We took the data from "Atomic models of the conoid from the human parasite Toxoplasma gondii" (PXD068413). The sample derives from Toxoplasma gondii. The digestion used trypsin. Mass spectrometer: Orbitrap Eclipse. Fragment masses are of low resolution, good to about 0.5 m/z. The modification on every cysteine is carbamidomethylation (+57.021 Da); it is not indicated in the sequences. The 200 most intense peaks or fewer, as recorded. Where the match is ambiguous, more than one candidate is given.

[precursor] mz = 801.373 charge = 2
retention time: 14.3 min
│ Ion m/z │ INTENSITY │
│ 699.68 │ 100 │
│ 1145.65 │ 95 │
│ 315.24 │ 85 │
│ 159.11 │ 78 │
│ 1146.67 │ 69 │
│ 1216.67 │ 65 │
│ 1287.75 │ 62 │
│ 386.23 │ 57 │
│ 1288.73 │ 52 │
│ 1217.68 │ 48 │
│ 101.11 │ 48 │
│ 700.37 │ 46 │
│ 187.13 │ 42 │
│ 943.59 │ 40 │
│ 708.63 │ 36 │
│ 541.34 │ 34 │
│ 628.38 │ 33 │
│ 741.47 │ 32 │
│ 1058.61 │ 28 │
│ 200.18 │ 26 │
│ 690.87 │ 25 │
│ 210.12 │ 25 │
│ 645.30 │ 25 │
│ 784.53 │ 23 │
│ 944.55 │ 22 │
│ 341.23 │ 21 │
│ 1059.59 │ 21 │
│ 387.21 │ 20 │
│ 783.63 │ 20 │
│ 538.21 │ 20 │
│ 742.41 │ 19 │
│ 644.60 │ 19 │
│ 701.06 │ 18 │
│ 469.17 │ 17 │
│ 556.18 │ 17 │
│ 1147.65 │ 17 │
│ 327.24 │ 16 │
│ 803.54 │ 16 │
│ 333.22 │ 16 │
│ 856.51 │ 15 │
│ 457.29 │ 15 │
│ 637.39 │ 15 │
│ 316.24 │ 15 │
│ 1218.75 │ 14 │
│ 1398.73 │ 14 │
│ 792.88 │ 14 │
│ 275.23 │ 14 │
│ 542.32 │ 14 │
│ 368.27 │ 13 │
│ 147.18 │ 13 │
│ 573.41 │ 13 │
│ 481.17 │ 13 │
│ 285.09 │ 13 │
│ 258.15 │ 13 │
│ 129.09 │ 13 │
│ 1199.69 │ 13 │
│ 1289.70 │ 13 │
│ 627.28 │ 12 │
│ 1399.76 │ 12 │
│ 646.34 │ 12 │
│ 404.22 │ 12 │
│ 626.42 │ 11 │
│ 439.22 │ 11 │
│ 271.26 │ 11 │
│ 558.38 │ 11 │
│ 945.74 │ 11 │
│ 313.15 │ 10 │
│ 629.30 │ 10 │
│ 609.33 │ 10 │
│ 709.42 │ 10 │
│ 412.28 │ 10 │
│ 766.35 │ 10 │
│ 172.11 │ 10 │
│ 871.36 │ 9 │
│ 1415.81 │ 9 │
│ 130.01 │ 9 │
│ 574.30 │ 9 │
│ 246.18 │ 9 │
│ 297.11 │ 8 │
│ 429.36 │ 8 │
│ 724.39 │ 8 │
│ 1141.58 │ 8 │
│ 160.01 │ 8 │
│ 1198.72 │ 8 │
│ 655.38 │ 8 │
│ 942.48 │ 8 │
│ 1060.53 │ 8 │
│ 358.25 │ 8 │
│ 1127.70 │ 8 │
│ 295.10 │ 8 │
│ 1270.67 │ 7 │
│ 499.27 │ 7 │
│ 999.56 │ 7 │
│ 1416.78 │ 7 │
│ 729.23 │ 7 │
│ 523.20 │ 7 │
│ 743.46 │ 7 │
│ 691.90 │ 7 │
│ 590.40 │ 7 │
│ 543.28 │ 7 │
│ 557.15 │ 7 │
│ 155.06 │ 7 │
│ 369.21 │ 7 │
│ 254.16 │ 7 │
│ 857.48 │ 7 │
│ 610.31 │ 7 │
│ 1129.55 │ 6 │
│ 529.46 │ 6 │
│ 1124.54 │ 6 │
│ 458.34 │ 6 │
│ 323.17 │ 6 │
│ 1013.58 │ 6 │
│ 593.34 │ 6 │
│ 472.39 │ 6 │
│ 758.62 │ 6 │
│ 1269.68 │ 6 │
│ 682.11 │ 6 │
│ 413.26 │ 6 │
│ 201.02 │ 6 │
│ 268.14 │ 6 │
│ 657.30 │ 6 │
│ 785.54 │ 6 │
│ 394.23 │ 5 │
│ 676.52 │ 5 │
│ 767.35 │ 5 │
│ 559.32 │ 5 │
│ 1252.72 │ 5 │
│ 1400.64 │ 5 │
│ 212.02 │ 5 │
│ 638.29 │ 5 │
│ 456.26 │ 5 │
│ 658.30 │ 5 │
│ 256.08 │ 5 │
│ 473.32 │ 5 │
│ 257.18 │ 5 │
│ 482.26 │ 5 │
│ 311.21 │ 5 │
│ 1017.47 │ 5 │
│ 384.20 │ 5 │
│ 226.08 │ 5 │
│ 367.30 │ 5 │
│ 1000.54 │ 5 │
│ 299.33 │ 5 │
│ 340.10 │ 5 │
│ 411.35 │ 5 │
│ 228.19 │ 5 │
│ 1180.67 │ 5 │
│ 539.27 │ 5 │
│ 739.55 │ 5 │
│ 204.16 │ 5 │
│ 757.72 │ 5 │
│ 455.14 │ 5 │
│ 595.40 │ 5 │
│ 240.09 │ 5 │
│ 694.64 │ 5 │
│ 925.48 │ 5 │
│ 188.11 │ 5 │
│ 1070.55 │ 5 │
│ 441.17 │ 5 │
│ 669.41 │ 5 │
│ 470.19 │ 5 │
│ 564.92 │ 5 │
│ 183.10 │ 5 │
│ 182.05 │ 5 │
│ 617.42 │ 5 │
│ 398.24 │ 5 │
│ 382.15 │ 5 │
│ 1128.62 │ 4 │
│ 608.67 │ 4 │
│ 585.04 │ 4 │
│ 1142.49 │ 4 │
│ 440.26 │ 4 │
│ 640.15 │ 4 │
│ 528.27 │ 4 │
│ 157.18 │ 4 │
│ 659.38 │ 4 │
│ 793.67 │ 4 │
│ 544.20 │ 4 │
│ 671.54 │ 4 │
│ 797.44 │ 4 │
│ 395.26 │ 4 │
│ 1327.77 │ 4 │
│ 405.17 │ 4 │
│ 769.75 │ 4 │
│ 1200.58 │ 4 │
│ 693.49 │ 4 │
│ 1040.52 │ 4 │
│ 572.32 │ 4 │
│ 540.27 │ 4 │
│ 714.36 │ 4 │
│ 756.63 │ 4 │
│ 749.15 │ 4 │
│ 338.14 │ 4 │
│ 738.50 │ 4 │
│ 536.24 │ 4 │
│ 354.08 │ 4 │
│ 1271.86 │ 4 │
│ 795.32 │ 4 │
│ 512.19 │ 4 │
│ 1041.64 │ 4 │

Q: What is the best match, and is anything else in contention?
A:
* SVQAASDSDLSHEQK (very high, 99%)

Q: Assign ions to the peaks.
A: 1145.65 = y10+, 315.24 = b3+, 159.11 = a2+, 1146.67 = y10+ M+1, 1216.67 = y11+, 1287.75 = y12+, 386.23 = b4+, 1288.73 = y12+ M+1, 1217.68 = y11+ M+1, 187.13 = b2+, 943.59 = y8+, 708.63 = y13++, 541.34 = y4+, 628.38 = y5+, 741.47 = y6+, 1058.61 = y9+, 944.55 = y8+ M+1, 1059.59 = y9+ M+1, 387.21 = b4+ M+1, 742.41 = y6+ M+1, 644.60 = y12++, 856.51 = y7+, 457.29 = b5+, 1398.73 = y13-NH3+, 275.23 = y2+, 542.32 = y4+ M+1, 368.27 = b4-H2O+, 147.18 = y1+, 573.41 = y10++, 258.15 = y2-NH3+, 129.09 = y1-H2O+, 1199.69 = y11-NH3+, 1399.76 = y13-NH3+ M+1, 404.22 = y3+, 439.22 = b5-H2O+, 629.30 = y5+ M+1, 1415.81 = y13+, 297.11 = b3-H2O+, 429.36 = a5+, 724.39 = y6-NH3+, 1198.72 = b12+, 358.25 = a4+, 1270.67 = y12-NH3+, 1416.78 = y13+ M+1, 857.48 = y7+ M+1, 458.34 = b5+ M+1, 1269.68 = y12-H2O+, 1180.67 = b12-H2O+, 925.48 = y8-H2O+, 1327.77 = b13+, 405.17 = y3+ M+1, 1200.58 = y11-NH3+ M+1, 1040.52 = y9-H2O+, 1271.86 = y12-NH3+ M+1